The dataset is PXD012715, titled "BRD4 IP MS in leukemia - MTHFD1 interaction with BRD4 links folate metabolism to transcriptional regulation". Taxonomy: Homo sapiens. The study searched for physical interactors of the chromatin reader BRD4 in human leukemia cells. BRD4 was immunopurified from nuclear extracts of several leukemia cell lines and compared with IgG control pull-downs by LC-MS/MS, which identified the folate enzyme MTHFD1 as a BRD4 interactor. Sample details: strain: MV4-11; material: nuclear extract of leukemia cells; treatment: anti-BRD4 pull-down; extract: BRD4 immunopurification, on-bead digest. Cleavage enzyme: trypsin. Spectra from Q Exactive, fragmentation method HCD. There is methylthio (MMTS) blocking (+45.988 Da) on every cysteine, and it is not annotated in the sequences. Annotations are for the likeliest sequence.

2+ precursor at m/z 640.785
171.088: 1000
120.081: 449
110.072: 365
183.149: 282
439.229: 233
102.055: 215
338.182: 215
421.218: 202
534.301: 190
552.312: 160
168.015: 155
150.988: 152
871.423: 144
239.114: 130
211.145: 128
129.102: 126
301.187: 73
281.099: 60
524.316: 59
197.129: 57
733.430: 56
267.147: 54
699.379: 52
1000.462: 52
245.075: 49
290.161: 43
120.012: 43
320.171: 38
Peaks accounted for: 102.055 (imm. E), 110.072 (imm. H), 120.081 (imm. F), 168.015 (y1), 239.114 (internal HT), 245.075 (internal DE), 281.099 (y2), 320.171 (b3-H2O), 338.182 (b3), 421.218 (b4-H2O), 439.229 (b4), 524.316 (a5), 534.301 (b5-H2O), 552.312 (b5), 699.379 (b6), 871.423 (b8), 1000.462 (b9)
Assignment: SLHTLFGDELC
Estimated confidence: 0.99
Modified residues: only the fixed ones
Chemical formula: C55H85N13O18S2
Calculated monoisotopic mass: 1279.5577 Da
From protein: Albumin (ALB, P02769)
Protein positions: 89-99
Organism: Bos taurus
Cleavage: one end was not made by the enzyme